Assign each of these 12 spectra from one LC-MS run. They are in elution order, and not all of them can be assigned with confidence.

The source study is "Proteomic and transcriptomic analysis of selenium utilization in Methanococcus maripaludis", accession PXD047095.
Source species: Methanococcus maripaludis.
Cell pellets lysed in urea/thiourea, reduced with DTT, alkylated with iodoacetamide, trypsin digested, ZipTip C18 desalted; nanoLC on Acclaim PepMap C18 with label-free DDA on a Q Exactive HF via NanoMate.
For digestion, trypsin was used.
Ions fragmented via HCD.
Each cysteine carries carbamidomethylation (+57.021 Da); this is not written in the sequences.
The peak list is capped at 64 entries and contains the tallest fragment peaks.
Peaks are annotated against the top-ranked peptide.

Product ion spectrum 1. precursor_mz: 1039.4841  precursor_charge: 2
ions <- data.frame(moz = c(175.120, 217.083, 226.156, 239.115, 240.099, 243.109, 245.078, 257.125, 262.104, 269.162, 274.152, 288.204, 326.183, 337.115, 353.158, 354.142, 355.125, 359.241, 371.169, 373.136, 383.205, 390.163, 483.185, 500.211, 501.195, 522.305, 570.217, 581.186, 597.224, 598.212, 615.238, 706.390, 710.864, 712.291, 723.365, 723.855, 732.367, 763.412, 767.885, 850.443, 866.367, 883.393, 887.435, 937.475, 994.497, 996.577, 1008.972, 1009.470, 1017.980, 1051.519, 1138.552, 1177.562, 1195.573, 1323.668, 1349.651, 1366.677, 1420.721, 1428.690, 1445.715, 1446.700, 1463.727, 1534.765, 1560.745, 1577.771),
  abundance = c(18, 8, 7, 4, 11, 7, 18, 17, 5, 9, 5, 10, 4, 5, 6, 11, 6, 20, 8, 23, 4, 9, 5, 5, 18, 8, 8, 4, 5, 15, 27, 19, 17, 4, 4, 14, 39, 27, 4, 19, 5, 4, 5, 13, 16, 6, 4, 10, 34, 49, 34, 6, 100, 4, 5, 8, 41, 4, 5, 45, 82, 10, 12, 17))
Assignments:
- 175.12: y1
- 288.20: y2
- 359.24: y3
- 522.31: y4
- 706.39: y6
- 763.41: y7
- 850.44: y8
- 937.48: y9
- 994.50: y10
- 1051.52: y11
- 1138.55: y12
- 1195.57: y13
- 1366.68: y14
- 1463.73: y15
- 732.37: y15(2+)
- 1577.77: y16
- 245.08: b2
- 373.14: b3
- 501.20: b4
- 615.24: b5
- 712.29: b6
- 883.39: b7
- 1177.56: y13-18
- 1349.65: y14-17
- 1445.72: y15-18
- 1446.70: y15-17
- 723.37: y15-18(2+)
- 723.86: y15-17(2+)
- 1560.75: y16-17
- 355.13: b3-18
- 483.19: b4-18
- 597.22: b5-18
- 598.21: b5-17
- 866.37: b7-17
- 217.08: a2
- 243.11: QN internal
- 257.13: QQ internal
- 269.16: PK(+43.01) internal
- 326.18: PK(+43.01)G internal
- 371.17: QQN internal
- 383.21: NPK(+43.01) internal
- 500.21: EQQN internal
Matches:
1. DEQQNPK(+43.01)GSGGSSGPSYAIR (90%)
Modifications: carbamylation on K7 | Intensity explained: 78% | Order not shown by the fragments: D1-E2, P15-S16

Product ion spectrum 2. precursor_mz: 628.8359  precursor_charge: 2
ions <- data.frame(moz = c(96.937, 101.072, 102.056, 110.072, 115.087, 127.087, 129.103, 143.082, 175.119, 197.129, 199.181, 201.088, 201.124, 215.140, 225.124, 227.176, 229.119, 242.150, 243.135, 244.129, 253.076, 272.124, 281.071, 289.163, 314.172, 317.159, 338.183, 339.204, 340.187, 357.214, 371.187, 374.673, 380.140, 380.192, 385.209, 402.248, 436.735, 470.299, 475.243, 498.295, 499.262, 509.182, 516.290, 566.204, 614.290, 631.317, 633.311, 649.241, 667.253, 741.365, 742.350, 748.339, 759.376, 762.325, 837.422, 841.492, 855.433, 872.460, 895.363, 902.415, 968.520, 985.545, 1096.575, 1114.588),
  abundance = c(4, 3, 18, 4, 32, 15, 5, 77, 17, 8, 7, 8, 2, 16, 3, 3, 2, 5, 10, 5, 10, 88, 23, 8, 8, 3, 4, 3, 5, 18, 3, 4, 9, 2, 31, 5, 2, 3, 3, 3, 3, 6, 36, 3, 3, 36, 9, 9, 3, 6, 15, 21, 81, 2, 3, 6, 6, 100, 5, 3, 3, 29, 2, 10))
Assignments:
- 175.12: y1
- 289.16: y2
- 402.25: y3
- 516.29: y4
- 631.32: y5
- 759.38: y6
- 380.19: y6(2+)
- 872.46: y7
- 436.74: y7(2+)
- 985.55: y8
- 1114.59: y9
- 143.08: b2
- 272.12: b3
- 385.21: b4
- 498.30: b5
- 499.26: y4-17
- 614.29: y5-17
- 742.35: y6-17
- 1096.58: y9-18
- 115.09: a2
- 244.13: a3
- 357.21: a4
- 470.30: a5
- 199.18: II-28 internal
- 201.09: AE internal
- 215.14: EI-28 internal
- 225.12: EI-18 internal
- 227.18: II internal
- 242.15: IQ internal
- 243.14: EI internal
- 314.17: AEI internal
- 101.07: imm. Q
- 102.06: imm. E
Matches:
1. AAEIIQN(+0.98)NLNR (98%)
Modifications: deamidation on N7 | Intensity explained: 78% | Organism: Methanococcus maripaludis | Order not shown by the fragments: none

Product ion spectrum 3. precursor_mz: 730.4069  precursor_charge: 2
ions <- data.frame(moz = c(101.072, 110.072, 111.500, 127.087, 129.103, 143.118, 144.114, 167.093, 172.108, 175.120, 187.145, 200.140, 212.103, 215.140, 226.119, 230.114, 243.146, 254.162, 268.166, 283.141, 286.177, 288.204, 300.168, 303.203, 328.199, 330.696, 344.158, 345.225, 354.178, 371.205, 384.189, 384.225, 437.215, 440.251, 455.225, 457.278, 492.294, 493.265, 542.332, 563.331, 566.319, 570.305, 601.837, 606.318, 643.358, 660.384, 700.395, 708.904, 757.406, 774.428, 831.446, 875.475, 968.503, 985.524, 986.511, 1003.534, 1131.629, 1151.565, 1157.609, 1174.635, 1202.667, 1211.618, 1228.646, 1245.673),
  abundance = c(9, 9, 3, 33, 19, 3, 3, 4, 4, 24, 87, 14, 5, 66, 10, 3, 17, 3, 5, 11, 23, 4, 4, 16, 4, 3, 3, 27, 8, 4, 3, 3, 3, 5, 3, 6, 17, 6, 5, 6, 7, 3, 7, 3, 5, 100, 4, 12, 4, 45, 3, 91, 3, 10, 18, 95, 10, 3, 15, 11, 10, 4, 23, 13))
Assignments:
- 175.12: y1
- 288.20: y2
- 345.23: y3
- 492.29: y4
- 563.33: y5
- 660.38: y6
- 330.70: y6(2+)
- 774.43: y7
- 875.48: y8
- 1003.53: y9
- 1174.64: y10
- 1245.67: y11
- 215.14: b2
- 286.18: b3
- 457.28: b4
- 328.20: y3-17
- 757.41: y7-17
- 985.52: y9-18
- 986.51: y9-17
- 493.27: y9-18(2+)
- 1157.61: y10-17
- 1228.65: y11-17
- 268.17: b3-18
- 440.25: b4-17
- 187.15: a2
- 212.10: NP internal
- 230.11: QT internal
- 243.15: AK(+43.01) internal
- 283.14: NPA internal
- 300.17: K(+43.01)Q internal
- 344.16: QTN internal
- 371.21: AK(+43.01)Q internal
- 384.19: TNPA internal
- 101.07: imm. Q
Matches:
1. TLAK(+43.01)QTNPAFGIR (90%)
Modifications: carbamylation on K4 | Intensity explained: 78% | Organism: Methanococcus maripaludis | Order not shown by the fragments: T1-L2

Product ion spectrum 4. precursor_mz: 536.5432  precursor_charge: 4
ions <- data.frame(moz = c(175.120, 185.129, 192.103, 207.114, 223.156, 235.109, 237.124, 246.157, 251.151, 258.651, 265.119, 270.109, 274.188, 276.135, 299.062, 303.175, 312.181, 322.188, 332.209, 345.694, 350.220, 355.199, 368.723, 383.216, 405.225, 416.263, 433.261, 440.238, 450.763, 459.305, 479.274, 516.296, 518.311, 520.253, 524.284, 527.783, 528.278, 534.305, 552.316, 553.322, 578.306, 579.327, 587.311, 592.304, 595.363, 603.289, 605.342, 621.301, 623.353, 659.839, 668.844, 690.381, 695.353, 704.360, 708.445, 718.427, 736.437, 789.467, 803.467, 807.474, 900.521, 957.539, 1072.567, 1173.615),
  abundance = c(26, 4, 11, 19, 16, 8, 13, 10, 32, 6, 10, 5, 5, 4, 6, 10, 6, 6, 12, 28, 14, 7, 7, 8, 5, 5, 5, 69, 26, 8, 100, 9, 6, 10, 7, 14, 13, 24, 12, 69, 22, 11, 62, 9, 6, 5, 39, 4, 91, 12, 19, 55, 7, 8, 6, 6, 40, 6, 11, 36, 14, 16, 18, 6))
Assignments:
- 175.12: y1
- 246.16: y2
- 383.22: y3
- 440.24: y4
- 553.32: y5
- 690.38: y6
- 345.69: y6(2+)
- 803.47: y7
- 900.52: y8
- 450.76: y8(2+)
- 957.54: y9
- 479.27: y9(2+)
- 1072.57: y10
- 1173.62: y11
- 587.31: y11(2+)
- 668.84: y12(2+)
- 704.36: y13(2+)
- 251.15: b2
- 350.22: b3
- 552.32: b5
- 623.35: b6
- 312.18: b6(2+)
- 736.44: b7
- 368.72: b7(2+)
- 807.47: b8
- 528.28: y10-17(2+)
- 578.31: y11-18(2+)
- 659.84: y12-18(2+)
- 695.35: y13-18(2+)
- 332.21: b3-18
- 433.26: b4-18
- 534.31: b5-18
- 605.34: b6-18
- 303.18: b6-18(2+)
- 718.43: b7-18
- 789.47: b8-18
- 223.16: a2
- 708.45: a7
- 185.13: AL internal
- 207.11: AY-28 internal
- 235.11: AY internal
- 237.12: YT-28 internal
- 265.12: YT internal
- 270.11: N(+0.98)GP internal
- 405.23: GPLH internal
- 518.31: PLHLG internal
Matches:
1. HLVTTALAYTN(+0.98)GPLHLGHAR (99%)
Modifications: deamidation on N11 | Intensity explained: 88% | Organism: Methanococcus maripaludis | Order not shown by the fragments: H1-L2

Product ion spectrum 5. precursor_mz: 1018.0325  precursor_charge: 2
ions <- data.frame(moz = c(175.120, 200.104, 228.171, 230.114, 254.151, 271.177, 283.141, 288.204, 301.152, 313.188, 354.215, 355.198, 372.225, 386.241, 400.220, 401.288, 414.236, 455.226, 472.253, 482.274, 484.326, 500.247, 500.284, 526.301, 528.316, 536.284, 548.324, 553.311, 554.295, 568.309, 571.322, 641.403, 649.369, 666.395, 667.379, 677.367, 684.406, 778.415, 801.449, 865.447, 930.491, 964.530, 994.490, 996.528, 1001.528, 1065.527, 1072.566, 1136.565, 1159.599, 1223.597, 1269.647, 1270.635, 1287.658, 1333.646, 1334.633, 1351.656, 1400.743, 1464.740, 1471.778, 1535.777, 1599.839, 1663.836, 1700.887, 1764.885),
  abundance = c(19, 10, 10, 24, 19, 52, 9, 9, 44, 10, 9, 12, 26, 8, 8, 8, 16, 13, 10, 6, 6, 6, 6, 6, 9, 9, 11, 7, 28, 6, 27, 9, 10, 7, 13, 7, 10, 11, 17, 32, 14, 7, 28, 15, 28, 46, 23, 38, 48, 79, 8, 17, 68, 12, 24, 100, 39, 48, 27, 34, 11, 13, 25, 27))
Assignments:
- 175.12: y1
- 288.20: y2
- 401.29: y3
- 548.32: y4
- 677.37: y5
- 778.42: y6
- 865.45: y7
- 994.49: y8
- 1065.53: y9
- 1136.57: y10
- 1223.60: y11
- 1351.66: y12
- 1464.74: y13
- 1535.78: y14
- 1663.84: y15
- 1764.89: y16
- 271.18: b2
- 372.23: b3
- 500.28: b4
- 571.32: b5
- 684.41: b6
- 484.33: y4-64
- 801.45: y7-64
- 930.49: y8-64
- 1001.53: y9-64
- 1072.57: y10-64
- 1159.60: y11-64
- 1287.66: y12-64
- 1333.65: y12-18
- 1334.63: y12-17
- 1400.74: y13-64
- 1471.78: y14-64
- 1599.84: y15-64
- 1700.89: y16-64
- 254.15: b2-17
- 354.22: b3-18
- 355.20: b3-17
- 482.27: b4-18
- 553.31: b5-18
- 554.30: b5-17
- 666.40: b6-18
- 667.38: b6-17
- 200.10: QA internal
- 230.11: TQ internal
- 283.14: TQA-18 internal
- 301.15: TQA internal
- 313.19: QAI internal
- 400.22: AIQS internal
- 414.24: TQAI internal
- 472.25: K(+43.01)TQA internal
Matches:
1. VK(+43.01)TQAIQSAAESTEM(+15.99)LLR (90%)
Modifications: carbamylation on K2 and oxidation on M15 | Intensity explained: 90% | Order not shown by the fragments: V1-K2

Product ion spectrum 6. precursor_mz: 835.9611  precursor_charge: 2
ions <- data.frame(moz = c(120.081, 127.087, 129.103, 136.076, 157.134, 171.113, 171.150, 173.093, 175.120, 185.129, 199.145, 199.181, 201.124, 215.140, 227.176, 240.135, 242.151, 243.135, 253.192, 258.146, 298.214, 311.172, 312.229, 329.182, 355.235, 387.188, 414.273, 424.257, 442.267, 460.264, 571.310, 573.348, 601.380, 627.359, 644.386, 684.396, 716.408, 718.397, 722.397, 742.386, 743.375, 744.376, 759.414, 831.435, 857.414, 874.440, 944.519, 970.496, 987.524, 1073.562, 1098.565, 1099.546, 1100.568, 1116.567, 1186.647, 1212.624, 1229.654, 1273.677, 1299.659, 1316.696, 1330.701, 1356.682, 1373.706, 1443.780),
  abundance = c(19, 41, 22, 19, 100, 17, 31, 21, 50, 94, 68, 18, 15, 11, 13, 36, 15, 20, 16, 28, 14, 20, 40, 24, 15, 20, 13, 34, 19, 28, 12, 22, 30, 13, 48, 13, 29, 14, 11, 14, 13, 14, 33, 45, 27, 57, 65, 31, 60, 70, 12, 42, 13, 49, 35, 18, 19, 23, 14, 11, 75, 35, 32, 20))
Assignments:
- 175.12: y1
- 460.26: y3
- 573.35: y4
- 644.39: y5
- 759.41: y6
- 874.44: y7
- 987.52: y8
- 1116.57: y9
- 1229.65: y10
- 1316.70: y11
- 1373.71: y12
- 185.13: b2
- 298.21: b3
- 355.24: b4
- 442.27: b5
- 684.40: b7
- 1098.57: b11
- 627.36: y5-17
- 742.39: y6-17
- 857.41: y7-17
- 970.50: y8-17
- 1099.55: y9-17
- 1212.62: y10-17
- 1299.66: y11-17
- 1356.68: y12-17
- 424.26: b5-18
- 157.13: a2
- 414.27: a5
- 171.11: IG internal
- 199.18: II-28 internal
- 201.12: SL internal
- 215.14: LE-28 internal
- 227.18: II internal
- 240.14: IGS-18 internal
- 243.14: LE internal
- 258.15: IGS internal
- 387.19: GSLE internal
Matches:
1. AIIGSLELDDALNK(+43.01)R (90%)
Modifications: carbamylation on K14 | Intensity explained: 58% | Order not shown by the fragments: A1-I2, N13-K14

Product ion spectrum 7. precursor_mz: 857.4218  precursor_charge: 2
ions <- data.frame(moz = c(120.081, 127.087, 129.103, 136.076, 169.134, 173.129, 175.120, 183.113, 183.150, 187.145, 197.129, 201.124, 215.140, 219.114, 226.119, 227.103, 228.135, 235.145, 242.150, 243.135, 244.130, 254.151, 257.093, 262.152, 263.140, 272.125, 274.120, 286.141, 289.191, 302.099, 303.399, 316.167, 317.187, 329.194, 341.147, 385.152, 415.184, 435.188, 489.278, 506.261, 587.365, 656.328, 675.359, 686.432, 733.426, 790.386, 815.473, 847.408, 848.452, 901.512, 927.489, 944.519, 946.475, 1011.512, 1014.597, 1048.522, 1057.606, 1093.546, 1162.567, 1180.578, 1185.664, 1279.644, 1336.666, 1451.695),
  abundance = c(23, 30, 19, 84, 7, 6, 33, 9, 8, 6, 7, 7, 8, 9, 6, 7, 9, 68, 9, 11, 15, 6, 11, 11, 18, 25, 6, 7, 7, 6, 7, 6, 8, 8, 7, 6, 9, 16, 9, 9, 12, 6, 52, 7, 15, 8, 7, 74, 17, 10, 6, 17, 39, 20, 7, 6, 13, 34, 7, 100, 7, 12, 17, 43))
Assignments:
- 175.12: y1
- 262.15: y2
- 489.28: y4
- 675.36: y5
- 790.39: y6
- 847.41: y7
- 946.48: y8
- 1093.55: y9
- 1180.58: y10
- 1279.64: y11
- 1336.67: y12
- 1451.70: y13
- 263.14: b2
- 435.19: b4
- 1162.57: y10-18
- 235.15: a2
- 173.13: IS-28 internal
- 183.11: IS-18 internal
- 201.12: IS internal
- 226.12: GVS-18 internal
- 228.14: NI internal
- 244.13: GVS internal
- 272.13: VN(+0.98)G internal
- 120.08: imm. F
- 136.08: imm. Y
Matches:
1. YVN(+0.98)GVSFVGDWNISR (99%)
Modifications: deamidation on N3 | Intensity explained: 66% | Organism: Methanococcus maripaludis | Order not shown by the fragments: Y1-V2, N12-I13

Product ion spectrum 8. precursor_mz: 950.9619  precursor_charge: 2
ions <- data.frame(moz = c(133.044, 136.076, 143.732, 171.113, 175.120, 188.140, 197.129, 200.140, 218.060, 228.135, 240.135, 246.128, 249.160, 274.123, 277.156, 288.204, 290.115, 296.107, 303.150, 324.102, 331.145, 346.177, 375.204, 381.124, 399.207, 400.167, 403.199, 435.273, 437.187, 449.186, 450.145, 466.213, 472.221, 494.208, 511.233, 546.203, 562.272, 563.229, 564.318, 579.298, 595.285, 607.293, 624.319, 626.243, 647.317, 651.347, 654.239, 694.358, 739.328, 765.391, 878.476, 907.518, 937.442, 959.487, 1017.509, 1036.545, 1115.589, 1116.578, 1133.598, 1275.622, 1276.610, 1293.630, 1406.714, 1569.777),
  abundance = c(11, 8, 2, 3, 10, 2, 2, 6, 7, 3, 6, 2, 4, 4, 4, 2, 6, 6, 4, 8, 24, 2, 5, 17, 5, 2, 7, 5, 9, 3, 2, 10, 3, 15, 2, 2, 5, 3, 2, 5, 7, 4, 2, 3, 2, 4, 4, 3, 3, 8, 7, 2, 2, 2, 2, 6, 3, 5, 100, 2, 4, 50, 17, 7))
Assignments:
- 175.12: y1
- 288.20: y2
- 435.27: y3
- 564.32: y4
- 651.35: y5
- 765.39: y6
- 878.48: y7
- 1036.55: y9
- 1133.60: y10
- 1293.63: y11
- 647.32: y11(2+)
- 1406.71: y12
- 1569.78: y13
- 171.11: b2
- 331.15: b3
- 494.21: b4
- 607.29: b5
- 1115.59: y10-18
- 1116.58: y10-17
- 1275.62: y11-18
- 1276.61: y11-17
- 303.15: a3
- 466.21: a4
- 579.30: a5
- 200.14: LN-28 internal
- 218.06: GC internal
- 228.14: LN internal
- 246.13: LC-28 internal
- 249.16: YL-28 internal
- 274.12: LC internal
- 277.16: YL internal
- 296.11: CY-28 internal
- 324.10: CY internal
- 381.12: GCY internal
- 437.19: CYL internal
- 133.04: imm. C(cam)
- 136.08: imm. Y
Matches:
1. IGCYLCPSALNSEFLR at M+1 (99%)
Modifications: only the fixed ones | Intensity explained: 82% | Order not shown by the fragments: I1-G2, S8-A9

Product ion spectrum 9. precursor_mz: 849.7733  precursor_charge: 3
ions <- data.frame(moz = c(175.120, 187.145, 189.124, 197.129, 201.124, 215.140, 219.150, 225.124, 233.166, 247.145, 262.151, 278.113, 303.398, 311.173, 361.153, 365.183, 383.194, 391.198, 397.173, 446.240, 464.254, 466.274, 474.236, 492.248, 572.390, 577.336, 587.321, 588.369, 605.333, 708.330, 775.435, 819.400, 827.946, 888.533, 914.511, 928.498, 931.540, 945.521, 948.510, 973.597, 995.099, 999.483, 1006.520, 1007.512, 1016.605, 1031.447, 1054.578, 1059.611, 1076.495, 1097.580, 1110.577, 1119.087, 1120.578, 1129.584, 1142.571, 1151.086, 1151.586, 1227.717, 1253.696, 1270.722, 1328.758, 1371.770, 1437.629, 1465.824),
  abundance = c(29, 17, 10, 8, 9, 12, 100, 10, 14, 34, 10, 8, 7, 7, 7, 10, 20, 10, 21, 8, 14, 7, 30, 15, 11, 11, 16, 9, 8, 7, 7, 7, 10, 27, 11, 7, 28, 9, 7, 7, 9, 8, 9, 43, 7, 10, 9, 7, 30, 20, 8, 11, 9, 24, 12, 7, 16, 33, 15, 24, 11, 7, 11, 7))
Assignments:
- 175.12: y1
- 572.39: y4
- 931.54: y7
- 466.27: y7(2+)
- 1270.72: y10
- 1371.77: y11
- 1007.51: y17(2+)
- 1151.09: y20(2+)
- 247.15: b2
- 914.51: y7-17
- 1253.70: y10-17
- 1119.09: y20-64(2+)
- 1142.57: y20-17(2+)
- 219.15: a2
- 1151.59: y20(2+) iso1
Matches:
1. FVSSLDAM(+15.99)TAHTPEIPFDLIK(+43.01)R (40%)
2. other (60%)

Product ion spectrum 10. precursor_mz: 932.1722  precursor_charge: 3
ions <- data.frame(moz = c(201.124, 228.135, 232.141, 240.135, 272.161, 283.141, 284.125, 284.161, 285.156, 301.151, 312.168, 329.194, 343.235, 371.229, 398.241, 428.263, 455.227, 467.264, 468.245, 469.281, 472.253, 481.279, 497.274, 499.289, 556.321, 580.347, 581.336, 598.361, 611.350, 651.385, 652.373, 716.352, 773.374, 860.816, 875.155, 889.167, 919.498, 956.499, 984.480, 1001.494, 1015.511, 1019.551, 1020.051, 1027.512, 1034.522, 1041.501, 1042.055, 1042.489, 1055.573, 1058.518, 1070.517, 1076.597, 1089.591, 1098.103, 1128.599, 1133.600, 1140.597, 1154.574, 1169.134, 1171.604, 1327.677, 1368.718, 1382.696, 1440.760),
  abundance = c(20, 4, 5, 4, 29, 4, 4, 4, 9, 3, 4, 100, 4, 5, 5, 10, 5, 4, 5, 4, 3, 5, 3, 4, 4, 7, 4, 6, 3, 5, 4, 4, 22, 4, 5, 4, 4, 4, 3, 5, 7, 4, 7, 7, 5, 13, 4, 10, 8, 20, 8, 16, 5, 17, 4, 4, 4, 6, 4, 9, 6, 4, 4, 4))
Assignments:
- 232.14: y2
- 329.19: y3
- 428.26: y4
- 556.32: y5
- 716.35: y6
- 773.37: y7
- 1015.51: y10
- 1128.60: y11
- 201.12: b2
- 272.16: b3
- 371.23: b4
- 598.36: b6
- 312.17: y3-17
- 467.26: b5-18
- 468.25: b5-17
- 580.35: b6-18
- 581.34: b6-17
- 651.39: b7-18
- 652.37: b7-17
- 343.24: a4
- 228.14: NL internal
- 285.16: AVN internal
- 398.24: AVNL internal
Matches:
1. TVAVNLAGIEGTLAAGK(+100.02)IGGKGCQVPGR (30%)
2. TVAVNLAGIEGTLAAGKIGGK(+100.02)GCQVPGR (5%)
3. other (65%)
Too few site-determining ions to place the modification firmly.

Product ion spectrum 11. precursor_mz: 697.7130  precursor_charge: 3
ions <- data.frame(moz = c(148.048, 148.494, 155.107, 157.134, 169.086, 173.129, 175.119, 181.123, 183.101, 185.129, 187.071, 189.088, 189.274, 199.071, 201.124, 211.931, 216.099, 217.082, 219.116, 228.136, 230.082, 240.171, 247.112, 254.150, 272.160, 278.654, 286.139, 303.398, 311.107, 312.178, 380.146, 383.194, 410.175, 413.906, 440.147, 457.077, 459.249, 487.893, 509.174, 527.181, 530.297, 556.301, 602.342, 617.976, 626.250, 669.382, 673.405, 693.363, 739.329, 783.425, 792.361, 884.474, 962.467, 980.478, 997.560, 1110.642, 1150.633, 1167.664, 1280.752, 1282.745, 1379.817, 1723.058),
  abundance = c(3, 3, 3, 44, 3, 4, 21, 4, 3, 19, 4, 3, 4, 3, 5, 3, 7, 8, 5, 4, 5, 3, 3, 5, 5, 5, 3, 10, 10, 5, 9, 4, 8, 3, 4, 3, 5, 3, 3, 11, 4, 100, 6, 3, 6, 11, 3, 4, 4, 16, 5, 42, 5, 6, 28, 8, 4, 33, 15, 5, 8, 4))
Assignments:
- 175.12: y1
- 312.18: y2
- 459.25: y3
- 556.30: y4
- 278.65: y4(2+)
- 669.38: y5
- 783.43: y6
- 884.47: y7
- 997.56: y8
- 1110.64: y9
- 1167.66: y10
- 1280.75: y11
- 1379.82: y12
- 185.13: b2
- 272.16: b3
- 980.48: b9
- 1150.63: y10-17
- 254.15: b3-18
- 383.19: b4-18
- 792.36: b7-18
- 962.47: b9-18
- 157.13: a2
- 173.13: LS-28 internal
- 189.09: SE-28 internal
- 199.07: SE-18 internal
- 201.12: LS internal
- 216.10: TN internal
- 217.08: SE internal
- 219.12: M(+15.99)V-28 internal
- 228.14: NI internal
- 247.11: M(+15.99)V internal
- 311.11: YM(+15.99) internal
- 380.15: SEY internal
- 410.18: YM(+15.99)V internal
- 440.15: EYM(+15.99) internal
- 527.18: SEYM(+15.99) internal
Matches:
1. ALSEYM(+15.99)VLGIITNIPFHR at M+1 (99%)
Modifications: oxidation on M6 | Intensity explained: 82% | Order not shown by the fragments: A1-L2, E4-M6

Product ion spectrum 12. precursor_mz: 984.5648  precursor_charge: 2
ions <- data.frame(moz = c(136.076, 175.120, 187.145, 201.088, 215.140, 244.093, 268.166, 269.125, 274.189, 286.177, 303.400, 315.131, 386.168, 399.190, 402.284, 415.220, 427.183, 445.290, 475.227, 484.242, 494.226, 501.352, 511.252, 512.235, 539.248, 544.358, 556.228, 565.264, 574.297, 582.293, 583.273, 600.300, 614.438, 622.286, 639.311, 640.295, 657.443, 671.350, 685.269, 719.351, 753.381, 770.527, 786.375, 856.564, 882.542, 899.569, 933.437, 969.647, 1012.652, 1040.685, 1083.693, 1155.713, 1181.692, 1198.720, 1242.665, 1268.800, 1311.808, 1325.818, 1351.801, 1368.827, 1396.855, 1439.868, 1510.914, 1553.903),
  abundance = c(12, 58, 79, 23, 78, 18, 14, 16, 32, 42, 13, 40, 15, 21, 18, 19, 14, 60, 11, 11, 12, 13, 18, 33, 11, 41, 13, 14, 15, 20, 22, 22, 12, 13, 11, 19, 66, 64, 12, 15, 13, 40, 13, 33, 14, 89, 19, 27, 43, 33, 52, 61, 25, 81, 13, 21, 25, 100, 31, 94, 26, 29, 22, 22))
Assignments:
- 175.12: y1
- 274.19: y2
- 445.29: y3
- 544.36: y4
- 657.44: y5
- 770.53: y6
- 899.57: y7
- 1012.65: y8
- 1083.69: y9
- 1198.72: y10
- 1311.81: y11
- 1368.83: y12
- 1439.87: y13
- 1553.90: y14
- 215.14: b2
- 286.18: b3
- 415.22: b4
- 600.30: b6
- 882.54: y7-17
- 1181.69: y10-17
- 1351.80: y12-17
- 268.17: b3-18
- 511.25: b5-18
- 512.24: b5-17
- 582.29: b6-18
- 583.27: b6-17
- 639.31: b7-18
- 640.30: b7-17
- 753.38: b8-17
- 187.15: a2
- 201.09: AE internal
- 244.09: EN internal
- 315.13: AEN internal
- 386.17: AENA internal
Matches:
1. TLAENAGLDAIEILVK(+43.01)VR (90%)
Modifications: carbamylation on K16 | Intensity explained: 66% | Order not shown by the fragments: T1-L2